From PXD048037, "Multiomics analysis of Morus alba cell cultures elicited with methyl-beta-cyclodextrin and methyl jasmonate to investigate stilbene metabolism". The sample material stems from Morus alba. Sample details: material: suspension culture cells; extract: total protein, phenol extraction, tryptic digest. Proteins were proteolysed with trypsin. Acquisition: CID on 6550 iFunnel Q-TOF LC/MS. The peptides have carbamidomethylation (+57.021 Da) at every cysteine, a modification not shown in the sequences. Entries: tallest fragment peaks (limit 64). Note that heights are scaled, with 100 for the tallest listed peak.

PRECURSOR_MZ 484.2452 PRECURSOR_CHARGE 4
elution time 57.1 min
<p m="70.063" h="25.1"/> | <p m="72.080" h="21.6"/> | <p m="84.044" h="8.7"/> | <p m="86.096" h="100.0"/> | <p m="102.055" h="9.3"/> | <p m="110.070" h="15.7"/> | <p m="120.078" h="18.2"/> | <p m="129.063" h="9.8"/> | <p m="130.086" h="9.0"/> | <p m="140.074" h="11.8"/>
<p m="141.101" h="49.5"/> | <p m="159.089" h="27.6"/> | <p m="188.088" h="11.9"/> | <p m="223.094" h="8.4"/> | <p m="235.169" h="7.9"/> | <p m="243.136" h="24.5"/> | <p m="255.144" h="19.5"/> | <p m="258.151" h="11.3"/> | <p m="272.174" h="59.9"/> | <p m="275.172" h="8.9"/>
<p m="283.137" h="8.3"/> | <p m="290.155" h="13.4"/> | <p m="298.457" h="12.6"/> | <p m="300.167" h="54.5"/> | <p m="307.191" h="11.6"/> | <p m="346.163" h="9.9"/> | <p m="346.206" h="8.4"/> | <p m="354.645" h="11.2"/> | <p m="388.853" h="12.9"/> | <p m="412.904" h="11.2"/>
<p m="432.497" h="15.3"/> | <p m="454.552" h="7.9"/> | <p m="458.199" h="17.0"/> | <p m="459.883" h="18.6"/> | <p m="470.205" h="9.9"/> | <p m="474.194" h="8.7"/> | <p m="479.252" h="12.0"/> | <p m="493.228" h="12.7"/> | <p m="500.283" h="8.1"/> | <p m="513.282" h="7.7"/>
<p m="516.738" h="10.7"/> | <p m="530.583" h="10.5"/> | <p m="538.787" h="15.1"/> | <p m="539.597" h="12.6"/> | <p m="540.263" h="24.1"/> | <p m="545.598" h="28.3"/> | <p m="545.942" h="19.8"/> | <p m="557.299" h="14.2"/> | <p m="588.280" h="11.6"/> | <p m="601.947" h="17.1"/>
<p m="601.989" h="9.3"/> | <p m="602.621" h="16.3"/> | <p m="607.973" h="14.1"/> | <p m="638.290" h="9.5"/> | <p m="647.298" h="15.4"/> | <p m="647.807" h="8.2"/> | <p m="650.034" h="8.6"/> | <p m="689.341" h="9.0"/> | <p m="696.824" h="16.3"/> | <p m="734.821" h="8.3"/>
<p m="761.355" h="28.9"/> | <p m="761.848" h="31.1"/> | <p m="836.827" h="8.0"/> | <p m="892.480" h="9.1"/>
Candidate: LWIEVEAHHFDPNAQK 0.99
Precursor mass error: +1.8 ppm | Backbone bonds with an ion: 8 of 15 | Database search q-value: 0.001 | Protein: glutathione transferase (L484_009075, W9QWQ9) | Location: 99-114 | Measured neutral mass: 1932.952 Da | Peptide ends: one end was not made by the enzyme | Order not shown by the fragments: L1-W2, A7-D11, P12-N13, Q15-K16
Matched peaks: 70.063 [imm(P)], 72.080 [imm(V)], 84.044 [imm(E-H2O)], 86.096 [imm(L/I)], 102.055 [imm(E)], 110.070 [imm(H)], 120.078 [imm(F)], 130.086 [y1-NH3], 159.089 [imm(W)], 272.174 [a2], 275.172 [y2], 283.137 [internal PNA], 300.167 [b2], 346.206 [y3], 388.853 [y10+++], 459.883 [b11+++], 474.194 [internal FDPN], 493.228 [internal AHHF], 540.263 [y5-NH3], 545.598 [y14+++], 557.299 [y5], 638.290 [y11-H2O++], 647.298 [y11++], 689.341 [b11++], 696.824 [y12++], 761.355 [y13++]